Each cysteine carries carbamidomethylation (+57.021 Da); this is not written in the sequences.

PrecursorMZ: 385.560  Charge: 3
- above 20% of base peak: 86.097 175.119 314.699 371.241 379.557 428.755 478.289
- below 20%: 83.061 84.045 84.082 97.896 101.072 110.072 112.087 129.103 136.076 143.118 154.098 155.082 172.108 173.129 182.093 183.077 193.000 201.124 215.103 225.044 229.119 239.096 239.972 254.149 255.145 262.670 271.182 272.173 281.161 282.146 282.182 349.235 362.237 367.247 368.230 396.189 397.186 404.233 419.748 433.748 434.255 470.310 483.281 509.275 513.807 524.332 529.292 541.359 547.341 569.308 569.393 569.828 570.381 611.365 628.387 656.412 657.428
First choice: QAVDISPLRR (0.99)
Elemental formula: C49H87N17O15; Measured neutral mass: 1153.658 Da
Matched peaks: Q-17 immonium = 84.045; L/I immonium = 86.097; a1 = 101.072; R-17 immonium = 112.087; a2 = 172.108; internal-IS-28 = 173.129; y1 = 175.119; b2-18 = 182.093; b2-17 = 183.077; internal-IS = 201.124; internal-VD = 215.103; internal-DI = 229.119; y4-17(2+) = 262.670; y4(2+) = 271.182; b3-18 = 281.161; b3-17 = 282.146; y5(2+) = 314.699; y6-18(2+) = 362.237; internal-PLR = 367.247; y6(2+) = 371.241; precursor-18(3+) = 379.557; b4-18 = 396.189; y7-18(2+) = 419.748; y7(2+) = 428.755; y8(2+) = 478.289; b5-18 = 509.275; y9(2+) = 513.807; y4-17 = 524.332; y4 = 541.359; y5-17 = 611.365; y5 = 628.387

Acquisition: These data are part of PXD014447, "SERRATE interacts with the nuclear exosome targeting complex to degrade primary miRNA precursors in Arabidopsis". Biological source: Arabidopsis thaliana. The peptides come from proteins digested with trypsin. Data were collected on Q Exactive.